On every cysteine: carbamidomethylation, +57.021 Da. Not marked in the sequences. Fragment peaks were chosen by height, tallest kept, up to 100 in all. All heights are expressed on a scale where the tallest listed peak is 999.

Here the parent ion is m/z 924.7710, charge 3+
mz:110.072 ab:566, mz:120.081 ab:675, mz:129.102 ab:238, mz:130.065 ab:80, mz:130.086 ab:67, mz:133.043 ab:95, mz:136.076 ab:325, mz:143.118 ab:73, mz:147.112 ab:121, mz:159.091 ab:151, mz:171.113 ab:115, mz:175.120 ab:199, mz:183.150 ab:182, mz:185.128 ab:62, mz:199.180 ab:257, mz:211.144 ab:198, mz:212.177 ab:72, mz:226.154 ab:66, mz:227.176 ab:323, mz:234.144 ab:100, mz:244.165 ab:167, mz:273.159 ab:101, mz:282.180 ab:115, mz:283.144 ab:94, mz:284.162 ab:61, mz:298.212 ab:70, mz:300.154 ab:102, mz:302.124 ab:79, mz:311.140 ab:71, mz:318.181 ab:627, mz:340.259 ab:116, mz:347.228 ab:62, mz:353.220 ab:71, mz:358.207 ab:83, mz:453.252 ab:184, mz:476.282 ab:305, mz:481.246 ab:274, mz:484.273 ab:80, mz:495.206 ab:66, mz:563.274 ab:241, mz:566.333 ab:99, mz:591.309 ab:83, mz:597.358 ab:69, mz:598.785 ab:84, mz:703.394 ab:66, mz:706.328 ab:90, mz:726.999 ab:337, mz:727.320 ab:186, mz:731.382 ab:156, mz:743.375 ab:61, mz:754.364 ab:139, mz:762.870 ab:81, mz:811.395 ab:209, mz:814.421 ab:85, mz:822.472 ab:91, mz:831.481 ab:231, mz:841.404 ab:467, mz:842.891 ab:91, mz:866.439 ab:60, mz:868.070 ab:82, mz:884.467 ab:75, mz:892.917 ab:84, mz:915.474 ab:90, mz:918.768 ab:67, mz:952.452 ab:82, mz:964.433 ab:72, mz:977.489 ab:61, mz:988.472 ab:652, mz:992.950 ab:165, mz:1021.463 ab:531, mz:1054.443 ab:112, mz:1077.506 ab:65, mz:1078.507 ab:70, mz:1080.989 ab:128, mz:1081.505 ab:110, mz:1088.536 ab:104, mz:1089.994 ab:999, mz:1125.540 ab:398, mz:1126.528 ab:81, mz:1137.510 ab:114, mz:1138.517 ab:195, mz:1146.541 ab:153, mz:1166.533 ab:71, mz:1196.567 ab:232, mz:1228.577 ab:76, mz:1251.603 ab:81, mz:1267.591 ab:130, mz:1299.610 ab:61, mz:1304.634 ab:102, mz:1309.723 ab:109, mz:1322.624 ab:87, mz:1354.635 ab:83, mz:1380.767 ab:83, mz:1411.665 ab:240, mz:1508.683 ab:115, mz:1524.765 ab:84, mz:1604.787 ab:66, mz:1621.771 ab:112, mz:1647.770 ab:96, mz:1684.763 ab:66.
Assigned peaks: 175.12 y1 +R; 476.28 y4 +TLS; 591.31 y5 +D; 754.36 y6 +Y; 841.40 y7 +S; 988.47 y8 +F; 1125.54 y9 +H; 563.27 y9++; 1196.57 y10 +A; 598.79 y10++; 1267.59 y11 +A; 1354.64 y12 +S; 1411.67 y13 +G; 706.33 y13++; 1524.77 y14 +L; 762.87 y14++; 1684.76 y15 +C; 842.89 y15++; 964.43 y17++ +GW; 992.95 y18++ +G; 1021.46 y19++ +G; 1089.99 y20++ +H; 1146.54 y21++ +I; 868.07 y23+++ +FY; 171.11 b2 +GL; 318.18 b3 +F; 481.25 b4 +Y; 731.38 b6 +IH; 1088.54 b10; 1647.77 b16; 892.92 b17++ +H; 1299.61 b24++; 358.21 y3-NH3; 1080.99 y20-H2O++; 1137.51 y21-H2O++; 143.12 a2; 453.25 a4; 703.39 a6; 918.77 prec-H2O+++; 283.14 internal FY-CO; 311.14 internal FY; 110.07 Imm-H; 120.08 Imm-F; 133.04 Imm-C(cam); 136.08 Imm-Y; 159.09 Imm-W
Ranked matches:
* GLFYIHGGGWCLGSAAHFSYDTLSR [99%]
Modifications: only the fixed ones | Molecular formula: C127H178N34O35S | Backbone bonds with an ion: 20 of 24 | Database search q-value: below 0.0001 | Protein: Arylacetamide deacetylase (Aadac, Q99PG0) | Position in protein: 105-129 | Neutral mass: 2771.291 Da | Residues the ladder does not order: G1-L2, G9-W10, T22-S24

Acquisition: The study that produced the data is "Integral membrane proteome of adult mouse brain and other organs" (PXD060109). The sample was taken from Mus musculus. Sample conditions: genotype: wild type; material: intestine; extract: integral membrane fraction (carbonate-extracted); time: adult. Enzyme: trypsin.